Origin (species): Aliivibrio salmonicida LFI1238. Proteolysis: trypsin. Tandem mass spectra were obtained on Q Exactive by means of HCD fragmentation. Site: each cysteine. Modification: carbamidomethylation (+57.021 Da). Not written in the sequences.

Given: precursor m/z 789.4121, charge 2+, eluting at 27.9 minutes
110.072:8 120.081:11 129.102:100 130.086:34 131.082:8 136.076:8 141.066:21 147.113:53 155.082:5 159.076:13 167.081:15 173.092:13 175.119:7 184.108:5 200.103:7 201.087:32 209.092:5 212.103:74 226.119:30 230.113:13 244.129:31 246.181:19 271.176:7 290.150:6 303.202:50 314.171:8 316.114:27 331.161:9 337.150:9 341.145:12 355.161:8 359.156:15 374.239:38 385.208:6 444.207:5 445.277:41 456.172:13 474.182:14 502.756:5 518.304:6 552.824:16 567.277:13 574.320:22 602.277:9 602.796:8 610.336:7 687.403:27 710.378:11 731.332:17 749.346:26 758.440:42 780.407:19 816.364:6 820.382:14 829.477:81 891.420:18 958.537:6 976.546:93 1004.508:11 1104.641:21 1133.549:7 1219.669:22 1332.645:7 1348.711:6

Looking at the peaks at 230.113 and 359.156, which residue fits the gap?
Between the peaks lies a gap of 129.043, matching glutamate (E), for which the residue mass is 129.043.

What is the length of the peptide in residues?
Its length is 16 residues.

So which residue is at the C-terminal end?
K (lysine).

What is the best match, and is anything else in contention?
GTAEDKFAALEAAGVK
Conf.: 0.99
Competing matches: none in contention

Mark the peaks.
m/z 120.081: F immonium
m/z 129.102: y1-H2O
m/z 130.086: y1-NH3
m/z 131.082: a2
m/z 141.066: b2-H2O
m/z 147.113: y1
m/z 155.082: internal TA-H2O
m/z 159.076: b2
m/z 173.092: internal TA
m/z 200.103: internal AAG
m/z 201.087: internal AE
m/z 212.103: b3-H2O
m/z 230.113: b3
m/z 244.129: internal DK
m/z 246.181: y2
m/z 290.150: internal FAA
m/z 303.202: y3
m/z 314.171: internal ALE
m/z 316.114: internal AED
m/z 331.161: a4
m/z 341.145: b4-H2O
m/z 359.156: b4
m/z 374.239: y4
m/z 385.208: internal AALE
m/z 444.207: internal AEDK
m/z 445.277: y5
m/z 456.172: b5-H2O
m/z 474.182: b5
m/z 502.756: b10++
m/z 552.824: y11++
m/z 567.277: b11++
m/z 574.320: y6
m/z 602.277: b6
m/z 602.796: b12++
m/z 610.336: y12++
m/z 687.403: y7
m/z 710.378: y14++
m/z 731.332: b7-H2O
m/z 749.346: b7
m/z 758.440: y8
m/z 780.407: precursor-H2O++
m/z 820.382: b8
m/z 829.477: y9
m/z 891.420: b9
m/z 958.537: y10-H2O
m/z 976.546: y10
m/z 1004.508: b10
m/z 1104.641: y11
m/z 1133.549: b11
m/z 1219.669: y12
m/z 1332.645: b14
m/z 1348.711: y13

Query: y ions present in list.
y1, y2, y3, y4, y5, y6, y7, y8, y9, y10, y11, y12, y13 and y14.

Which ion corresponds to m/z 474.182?
The ion at m/z 474.182 is b5, corresponding to the first 5 residues (GTAED), charge 1+.

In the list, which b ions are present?
b2, b3, b4, b5, b6, b7, b8, b9, b10, b11, b12 and b14.

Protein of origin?
Succinate--CoA ligase [ADP-forming] subunit alpha (sucD, B6EHV7), residues 257 to 272.